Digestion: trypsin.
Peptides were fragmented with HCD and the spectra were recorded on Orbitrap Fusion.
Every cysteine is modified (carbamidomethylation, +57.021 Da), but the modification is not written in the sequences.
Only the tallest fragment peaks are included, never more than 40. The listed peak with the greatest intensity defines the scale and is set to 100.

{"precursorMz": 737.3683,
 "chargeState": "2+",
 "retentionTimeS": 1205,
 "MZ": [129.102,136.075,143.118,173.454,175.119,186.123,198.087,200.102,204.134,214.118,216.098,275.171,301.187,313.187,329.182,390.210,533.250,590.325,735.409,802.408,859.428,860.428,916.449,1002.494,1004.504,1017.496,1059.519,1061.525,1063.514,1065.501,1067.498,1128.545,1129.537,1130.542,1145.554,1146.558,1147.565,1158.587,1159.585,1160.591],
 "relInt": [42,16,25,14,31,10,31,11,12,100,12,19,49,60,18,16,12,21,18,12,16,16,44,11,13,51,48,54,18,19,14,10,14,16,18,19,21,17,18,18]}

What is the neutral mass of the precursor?
1472.722 Da [(m/z − 1.00728) × 2].

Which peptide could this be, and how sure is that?
ASGIQTGGPDSLSQR, near certain

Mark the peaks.
y1 175.119
y3 390.210
y5 590.325
y7 802.408
y8 859.428
y9 916.449
y10 1017.496
y11 1145.554
b3 216.098
b4 329.182
b3-H2O 198.087
b12-NH3 1067.498
a4 301.187
y8+i 860.428
y11+i 1146.558
y11+2i 1147.565

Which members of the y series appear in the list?
y1, y3, y5, y7, y8, y9, y10 and y11.